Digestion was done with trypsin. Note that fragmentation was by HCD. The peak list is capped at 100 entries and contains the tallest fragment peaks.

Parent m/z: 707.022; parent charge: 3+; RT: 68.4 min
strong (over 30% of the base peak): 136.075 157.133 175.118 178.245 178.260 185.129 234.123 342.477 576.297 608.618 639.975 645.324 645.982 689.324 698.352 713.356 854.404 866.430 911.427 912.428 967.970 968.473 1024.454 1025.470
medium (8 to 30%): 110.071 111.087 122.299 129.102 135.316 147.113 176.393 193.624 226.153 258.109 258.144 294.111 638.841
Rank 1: ALLNNSHLFHQMHTEAQK
Probability correct: 0.90
Close rivals: none
Elemental formula: C92H143N29O27S | Calculated monoisotopic mass: 2118.0429 Da | Share of listed intensity explained: 39% | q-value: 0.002 | Observed mass: 2118.044 Da
Assigned peaks:
110.071  imm(H)
129.102  y1-H2O
147.113  y1
157.133  a2
185.129  b2
258.144  y2-NH3
576.297  y5
713.356  y6
854.404  y14^2
911.427  y15^2
967.970  y16^2
968.473  y16^2+i